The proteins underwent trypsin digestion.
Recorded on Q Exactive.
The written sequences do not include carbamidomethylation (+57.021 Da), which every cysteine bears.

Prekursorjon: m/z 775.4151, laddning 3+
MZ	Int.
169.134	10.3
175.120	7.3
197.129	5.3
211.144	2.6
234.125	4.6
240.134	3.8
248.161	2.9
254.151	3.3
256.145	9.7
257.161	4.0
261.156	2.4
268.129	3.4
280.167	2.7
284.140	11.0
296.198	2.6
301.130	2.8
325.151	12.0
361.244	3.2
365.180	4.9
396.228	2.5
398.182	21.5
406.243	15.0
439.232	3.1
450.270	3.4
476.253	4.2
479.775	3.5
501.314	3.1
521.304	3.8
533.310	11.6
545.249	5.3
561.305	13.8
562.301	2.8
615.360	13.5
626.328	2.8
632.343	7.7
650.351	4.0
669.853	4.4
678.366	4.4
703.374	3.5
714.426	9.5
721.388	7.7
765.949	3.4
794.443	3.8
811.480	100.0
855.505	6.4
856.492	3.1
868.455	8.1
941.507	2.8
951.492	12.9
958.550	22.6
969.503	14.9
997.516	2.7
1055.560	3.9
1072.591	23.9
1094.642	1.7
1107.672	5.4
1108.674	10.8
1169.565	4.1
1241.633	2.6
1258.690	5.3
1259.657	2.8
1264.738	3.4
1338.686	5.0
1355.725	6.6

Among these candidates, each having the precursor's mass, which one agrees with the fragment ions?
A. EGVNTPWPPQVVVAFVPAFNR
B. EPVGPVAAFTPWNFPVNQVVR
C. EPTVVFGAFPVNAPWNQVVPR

Option B: EPVGPVAAFTPWNFPVNQVVR. How many b and y ions match? 1 for A, 15 for B and 1 for C.

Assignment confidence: confident
Matched peaks: 169.134 -> int PV-CO; 175.120 -> y1; 197.129 -> int PV; 254.151 -> int PVG; 256.145 -> int PW-CO; 257.161 -> y2-NH3; 284.140 -> int PW; 301.130 -> int WN; 365.180 -> b4-H2O; 398.182 -> int PWN; 406.243 -> y7²⁺; 439.232 -> int PVNQ; 450.270 -> int PVGPV; 479.775 -> y8²⁺; 501.314 -> y4; 545.249 -> int PWNF; 561.305 -> b6-H2O; 615.360 -> y5; 632.343 -> b7-H2O; 650.351 -> b7; 669.853 -> y11-NH3²⁺; 678.366 -> y11²⁺; 703.374 -> b8-H2O; 714.426 -> y6; 721.388 -> b8; 811.480 -> y7; 868.455 -> b9; 941.507 -> a10; 951.492 -> b10-H2O; 958.550 -> y8; 969.503 -> b10; 1055.560 -> y9-NH3; 1072.591 -> y9; 1241.633 -> y10-NH3; 1338.686 -> y11-NH3; 1355.725 -> y11